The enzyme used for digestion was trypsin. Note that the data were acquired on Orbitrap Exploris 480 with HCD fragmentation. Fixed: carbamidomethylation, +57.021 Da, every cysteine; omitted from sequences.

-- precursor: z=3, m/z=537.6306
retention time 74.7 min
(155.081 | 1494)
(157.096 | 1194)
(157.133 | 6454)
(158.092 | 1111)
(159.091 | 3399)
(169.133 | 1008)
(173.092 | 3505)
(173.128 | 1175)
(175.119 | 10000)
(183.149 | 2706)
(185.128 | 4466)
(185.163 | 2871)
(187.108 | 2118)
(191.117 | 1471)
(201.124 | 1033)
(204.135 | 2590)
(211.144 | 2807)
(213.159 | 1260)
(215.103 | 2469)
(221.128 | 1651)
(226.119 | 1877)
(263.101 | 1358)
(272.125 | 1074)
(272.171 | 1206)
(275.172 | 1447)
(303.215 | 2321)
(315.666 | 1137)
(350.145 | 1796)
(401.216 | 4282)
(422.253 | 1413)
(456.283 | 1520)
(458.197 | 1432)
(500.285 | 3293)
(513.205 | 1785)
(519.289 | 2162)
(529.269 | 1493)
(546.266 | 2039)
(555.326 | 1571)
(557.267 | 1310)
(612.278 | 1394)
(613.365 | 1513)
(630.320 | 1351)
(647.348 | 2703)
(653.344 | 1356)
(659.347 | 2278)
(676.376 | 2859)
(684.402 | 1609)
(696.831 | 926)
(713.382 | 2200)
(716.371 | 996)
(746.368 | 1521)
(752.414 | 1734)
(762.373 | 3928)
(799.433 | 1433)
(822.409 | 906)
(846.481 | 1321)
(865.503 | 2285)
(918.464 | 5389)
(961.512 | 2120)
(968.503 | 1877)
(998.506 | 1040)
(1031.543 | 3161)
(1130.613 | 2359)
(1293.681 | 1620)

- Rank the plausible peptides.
  KIVDAGEVDALVPER
Confidence: firm, 99%

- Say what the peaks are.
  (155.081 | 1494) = unassigned
(157.096 | 1194) = unassigned
(157.133 | 6454) = unassigned
(158.092 | 1111) = y1-NH3
(159.091 | 3399) = unassigned
(169.133 | 1008) = unassigned
(173.092 | 3505) = unassigned
(173.128 | 1175) = unassigned
(175.119 | 10000) = y1
(183.149 | 2706) = unassigned
(185.128 | 4466) = unassigned
(185.163 | 2871) = unassigned
(187.108 | 2118) = unassigned
(191.117 | 1471) = unassigned
(201.124 | 1033) = unassigned
(204.135 | 2590) = unassigned
(211.144 | 2807) = unassigned
(213.159 | 1260) = unassigned
(215.103 | 2469) = unassigned
(221.128 | 1651) = unassigned
(226.119 | 1877) = unassigned
(263.101 | 1358) = unassigned
(272.125 | 1074) = unassigned
(272.171 | 1206) = unassigned
(275.172 | 1447) = unassigned
(303.215 | 2321) = unassigned
(315.666 | 1137) = unassigned
(350.145 | 1796) = unassigned
(401.216 | 4282) = y3
(422.253 | 1413) = unassigned
(456.283 | 1520) = b4
(458.197 | 1432) = unassigned
(500.285 | 3293) = y4
(513.205 | 1785) = unassigned
(519.289 | 2162) = unassigned
(529.269 | 1493) = unassigned
(546.266 | 2039) = unassigned
(555.326 | 1571) = unassigned
(557.267 | 1310) = unassigned
(612.278 | 1394) = unassigned
(613.365 | 1513) = y5
(630.320 | 1351) = unassigned
(647.348 | 2703) = unassigned
(653.344 | 1356) = unassigned
(659.347 | 2278) = unassigned
(676.376 | 2859) = unassigned
(684.402 | 1609) = y6
(696.831 | 926) = unassigned
(713.382 | 2200) = b7
(716.371 | 996) = unassigned
(746.368 | 1521) = unassigned
(752.414 | 1734) = unassigned
(762.373 | 3928) = unassigned
(799.433 | 1433) = y7
(822.409 | 906) = unassigned
(846.481 | 1321) = unassigned
(865.503 | 2285) = unassigned
(918.464 | 5389) = unassigned
(961.512 | 2120) = unassigned
(968.503 | 1877) = unassigned
(998.506 | 1040) = b10
(1031.543 | 3161) = unassigned
(1130.613 | 2359) = unassigned
(1293.681 | 1620) = unassigned

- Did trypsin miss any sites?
  1 missed, following K1.

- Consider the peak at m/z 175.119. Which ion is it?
  Peak m/z 175.119 -> y1: the last residue (R), charge 1+.

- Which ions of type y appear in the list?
  y1, y3, y4, y5, y6 and y7.